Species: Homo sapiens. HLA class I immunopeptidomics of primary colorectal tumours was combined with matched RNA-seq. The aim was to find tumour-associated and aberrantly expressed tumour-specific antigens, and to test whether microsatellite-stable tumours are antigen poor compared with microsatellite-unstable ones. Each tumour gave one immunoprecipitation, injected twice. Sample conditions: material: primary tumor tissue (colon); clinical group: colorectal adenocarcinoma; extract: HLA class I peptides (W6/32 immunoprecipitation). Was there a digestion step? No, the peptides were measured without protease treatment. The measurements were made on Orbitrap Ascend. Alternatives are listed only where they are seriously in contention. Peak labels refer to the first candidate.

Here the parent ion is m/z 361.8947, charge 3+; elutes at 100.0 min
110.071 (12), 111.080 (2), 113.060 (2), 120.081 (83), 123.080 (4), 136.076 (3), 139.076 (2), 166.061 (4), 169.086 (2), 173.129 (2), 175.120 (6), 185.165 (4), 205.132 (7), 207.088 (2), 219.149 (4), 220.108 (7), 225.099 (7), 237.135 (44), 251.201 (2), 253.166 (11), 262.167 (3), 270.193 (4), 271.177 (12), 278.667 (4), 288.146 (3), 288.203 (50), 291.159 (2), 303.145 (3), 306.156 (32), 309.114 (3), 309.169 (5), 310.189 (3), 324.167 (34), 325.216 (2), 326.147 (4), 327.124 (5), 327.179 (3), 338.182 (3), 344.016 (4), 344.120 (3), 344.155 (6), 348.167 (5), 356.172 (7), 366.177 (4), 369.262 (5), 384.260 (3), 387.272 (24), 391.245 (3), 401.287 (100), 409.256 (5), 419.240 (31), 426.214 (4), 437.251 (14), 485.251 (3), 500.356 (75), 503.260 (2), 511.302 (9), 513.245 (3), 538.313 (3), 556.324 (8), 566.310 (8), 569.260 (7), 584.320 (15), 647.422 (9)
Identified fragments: 288.203 y2 +RL, 401.287 y3 +L, 500.356 y4 +V, 647.422 y5 +F, 237.135 b2 +VH, 324.167 b3 +S, 437.251 b4 +I, 584.320 b5 +F, 270.193 y2-H2O, 271.177 y2-NH3, 384.260 y3-NH3, 306.156 b3-H2O, 419.240 b4-H2O, 566.310 b5-H2O, 409.256 a4, 556.324 a5, 207.088 internal-HS-H2O, 225.099 internal-HS, 338.182 internal-HSI, 369.262 internal-VLR, 485.251 internal-HSIF, 110.071 H immonium, 120.081 F immonium
Peptide call: VHSIFVLRL
P(correct): 99%
Competing matches: none found
Modified residues: none; Molecular formula: C52H86N14O11; Calculated mass: 1082.6600 Da; Bond coverage: 6 of 8; Protein: Dol-P-Man:Man(5)GlcNAc(2)-PP-Dol alpha-1,3-mannosyltransferase (ALG3, Q92685); Residues: 164-172; Organism: Homo sapiens; Measured neutral mass: 1082.662 Da; Residues whose order the peaks leave open: V1-H2, R8-L9